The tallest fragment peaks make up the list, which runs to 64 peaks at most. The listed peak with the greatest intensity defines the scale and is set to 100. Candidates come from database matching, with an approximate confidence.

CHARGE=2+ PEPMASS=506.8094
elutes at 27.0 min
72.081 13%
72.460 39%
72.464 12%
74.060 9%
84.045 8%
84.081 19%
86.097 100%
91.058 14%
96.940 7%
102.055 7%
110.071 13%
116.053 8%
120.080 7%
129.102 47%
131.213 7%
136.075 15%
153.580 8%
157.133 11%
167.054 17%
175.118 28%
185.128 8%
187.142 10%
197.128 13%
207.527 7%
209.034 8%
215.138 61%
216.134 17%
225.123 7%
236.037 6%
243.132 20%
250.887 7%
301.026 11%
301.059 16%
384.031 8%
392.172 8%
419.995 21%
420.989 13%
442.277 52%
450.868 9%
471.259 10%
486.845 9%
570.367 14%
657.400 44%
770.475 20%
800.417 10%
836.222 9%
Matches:
1) ELLSKPGLR (confidence 0.99)
Elemental formula: C45H81N13O13; Mass error: -3.4 ppm; Explained intensity: 49%; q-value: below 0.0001; Protein match: Ribonuclease VapC (vapC, A0A0K2G8M8); Observed mass: 1011.604 Da; Residues whose order the peaks leave open: E1-L2, P6-L8
Fragment assignments:
m/z 84.045: E-H2O immonium
m/z 84.081: K-NH3 immonium
m/z 86.097: L/I immonium
m/z 102.055: a1
m/z 175.118: y1
m/z 215.138: a2
m/z 216.134: int(SK)
m/z 225.123: b2-H2O
m/z 243.132: b2
m/z 442.277: y4
m/z 570.367: y5
m/z 657.400: y6
m/z 770.475: y7

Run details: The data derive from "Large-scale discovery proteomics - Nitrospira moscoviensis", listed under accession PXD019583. organism=Nitrospira moscoviensis. Sample conditions: run type: fraction series; strain: M-1; genome: NZ_CP011801.1; material: cells; medium: NOB mineral salts medium with nitrite; setting: membrane bioreactor, steady state; extract: soluble protein fraction, high pH reversed-phase fractionated; fraction: high pH fraction 8. Protein digestion was performed with trypsin. Mass spectrometer: Q Exactive.